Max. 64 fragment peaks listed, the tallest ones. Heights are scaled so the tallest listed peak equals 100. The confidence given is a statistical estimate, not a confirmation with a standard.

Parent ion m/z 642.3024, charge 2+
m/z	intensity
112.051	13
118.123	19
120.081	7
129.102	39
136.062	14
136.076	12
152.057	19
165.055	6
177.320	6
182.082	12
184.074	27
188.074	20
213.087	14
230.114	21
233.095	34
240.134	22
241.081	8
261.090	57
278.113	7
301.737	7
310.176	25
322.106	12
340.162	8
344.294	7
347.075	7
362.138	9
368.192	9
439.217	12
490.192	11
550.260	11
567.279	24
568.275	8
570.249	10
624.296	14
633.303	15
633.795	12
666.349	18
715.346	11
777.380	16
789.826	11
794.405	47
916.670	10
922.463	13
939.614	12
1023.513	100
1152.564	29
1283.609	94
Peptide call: METQQVQEKY
Match confidence: 99%
Monoisotopic mass: 1282.5864 Da
Bond coverage: 9 of 9
Source protein: ETS-related transcription factor Elf-1 (ELF1, P32519)
Species: Homo sapiens
Precursor neutral mass: 1282.590 Da
Interpreted peaks: 136.076 = imm Y, 182.082 = y1, 230.114 = internal-TQ, 233.095 = a2, 261.090 = b2, 310.176 = y2, 362.138 = b3, 439.217 = y3, 490.192 = b4, 567.279 = y4, 633.795 = prec-NH3²⁺, 666.349 = y5, 777.380 = y6-NH3, 794.405 = y6, 922.463 = y7, 1023.513 = y8, 1152.564 = y9

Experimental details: Sample: Homo sapiens. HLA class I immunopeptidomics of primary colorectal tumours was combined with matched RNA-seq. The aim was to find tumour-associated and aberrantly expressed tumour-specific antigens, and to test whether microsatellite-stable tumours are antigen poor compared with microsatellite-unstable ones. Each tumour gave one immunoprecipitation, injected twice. Conditions of this sample: material: primary tumor tissue (sigmoid colon); clinical group: colon adenocarcinoma; extract: HLA class I peptides (W6/32 immunoprecipitation). No protease was added before measurement. Acquisition was done on Orbitrap Ascend.